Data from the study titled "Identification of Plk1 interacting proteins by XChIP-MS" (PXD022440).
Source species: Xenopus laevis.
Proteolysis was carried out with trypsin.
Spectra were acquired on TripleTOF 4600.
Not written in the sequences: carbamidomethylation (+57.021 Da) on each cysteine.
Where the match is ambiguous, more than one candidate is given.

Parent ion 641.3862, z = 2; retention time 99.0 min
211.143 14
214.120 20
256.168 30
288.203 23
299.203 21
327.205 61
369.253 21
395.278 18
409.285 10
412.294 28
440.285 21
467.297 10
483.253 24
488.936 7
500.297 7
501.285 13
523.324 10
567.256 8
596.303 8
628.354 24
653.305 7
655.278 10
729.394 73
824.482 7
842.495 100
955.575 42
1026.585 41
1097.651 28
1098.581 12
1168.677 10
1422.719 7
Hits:
1) IAAAILTQPDLR (firm, 99%)
Elemental formula: C57H100N16O17 | Calculated monoisotopic mass: 1280.7452 Da | Precursor mass error: +9.8 ppm | Cleavages seen: 8 of 11 | Protein: Aspartate aminotransferase (got2.S, A0A1L8GFD3) | Location: 323-334
Ions assigned:
211.143 14 ?
214.120 20 int AAA
256.168 30 b3
288.203 23 y2
299.203 21 ?
327.205 61 b4
369.253 21 int AAIL
395.278 18 ?
409.285 10 ?
412.294 28 a5
440.285 21 b5
467.297 10 ?
483.253 24 y4-17
488.936 7 ?
500.297 7 ?
501.285 13 ?
523.324 10 ?
567.256 8 ?
596.303 8 ?
628.354 24 y5
653.305 7 ?
655.278 10 ?
729.394 73 y6
824.482 7 y7-18
842.495 100 y7
955.575 42 y8
1026.585 41 y9
1097.651 28 y10
1098.581 12 ?
1168.677 10 y11
1422.719 7 ?